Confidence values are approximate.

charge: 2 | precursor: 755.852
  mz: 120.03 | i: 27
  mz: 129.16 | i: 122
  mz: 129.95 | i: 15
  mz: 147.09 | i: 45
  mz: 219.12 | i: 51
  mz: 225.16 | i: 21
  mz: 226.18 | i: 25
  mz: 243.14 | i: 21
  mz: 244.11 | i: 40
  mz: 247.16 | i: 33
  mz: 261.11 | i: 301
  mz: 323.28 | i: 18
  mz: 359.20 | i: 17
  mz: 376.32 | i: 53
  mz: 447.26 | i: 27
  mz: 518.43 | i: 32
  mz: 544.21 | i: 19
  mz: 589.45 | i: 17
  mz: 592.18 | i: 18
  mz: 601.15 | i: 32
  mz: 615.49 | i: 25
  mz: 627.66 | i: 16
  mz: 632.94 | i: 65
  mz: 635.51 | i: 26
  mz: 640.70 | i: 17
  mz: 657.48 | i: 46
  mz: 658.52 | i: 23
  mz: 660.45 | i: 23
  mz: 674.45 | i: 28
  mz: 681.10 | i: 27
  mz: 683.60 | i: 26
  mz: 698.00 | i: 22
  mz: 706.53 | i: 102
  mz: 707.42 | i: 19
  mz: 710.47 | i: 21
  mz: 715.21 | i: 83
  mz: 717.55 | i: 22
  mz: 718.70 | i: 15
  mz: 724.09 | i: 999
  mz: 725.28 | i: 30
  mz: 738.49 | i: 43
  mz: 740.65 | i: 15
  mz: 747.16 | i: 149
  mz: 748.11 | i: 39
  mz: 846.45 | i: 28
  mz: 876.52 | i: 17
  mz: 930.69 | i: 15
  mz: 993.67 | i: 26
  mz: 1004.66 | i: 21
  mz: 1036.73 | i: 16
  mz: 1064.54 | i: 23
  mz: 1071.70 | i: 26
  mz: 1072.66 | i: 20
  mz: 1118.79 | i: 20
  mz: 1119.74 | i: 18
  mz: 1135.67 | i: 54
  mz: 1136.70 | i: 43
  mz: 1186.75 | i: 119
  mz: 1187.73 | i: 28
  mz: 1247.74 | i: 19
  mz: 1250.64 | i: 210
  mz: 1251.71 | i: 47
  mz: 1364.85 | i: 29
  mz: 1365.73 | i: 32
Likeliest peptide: VFQGEREM[Oxidation]AADNK
P(correct): 99%
Competing matches: none
Modified residues: oxidation on M8 | Chemical formula: C62H99N19O23S | Calculated mass: 1509.6882 Da | Share of listed intensity explained: 42% | Backbone bonds with an ion: 9 of 12 | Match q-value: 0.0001 | Organism: Methylorubrum extorquens | Observed mass: 1509.689 Da | Order taken from the database: Q3-R6
Peak annotations:
147.09 y1+
261.11 y2+
376.32 y3+
447.26 y4+
518.43 y5+
632.94 y11++
706.53 y12++
247.16 b2+
717.55 b6+
846.45 b7+
993.67 b8+
1064.54 b9+
1135.67 b10+
1250.64 b11+
1364.85 b12+
129.16 y1-H2O+
243.14 y2-H2O+
244.11 y2-NH3+
219.12 a2+
747.16 precursor-H2O++
120.03 F immonium
1251.71 b11+ isotope

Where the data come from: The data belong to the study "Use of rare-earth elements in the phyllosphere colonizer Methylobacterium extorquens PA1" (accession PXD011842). Organism: Methylorubrum extorquens PA1. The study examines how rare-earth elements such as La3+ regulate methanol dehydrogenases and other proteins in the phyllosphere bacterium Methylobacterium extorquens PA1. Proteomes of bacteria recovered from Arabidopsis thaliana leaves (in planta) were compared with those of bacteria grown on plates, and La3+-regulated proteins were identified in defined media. Experimental condition: strain: PA1; material: bacterial cells. Digestion: trypsin. Measured on Orbitrap Fusion (HCD). Low-resolution MS/MS; allow 0.5 m/z on fragment masses.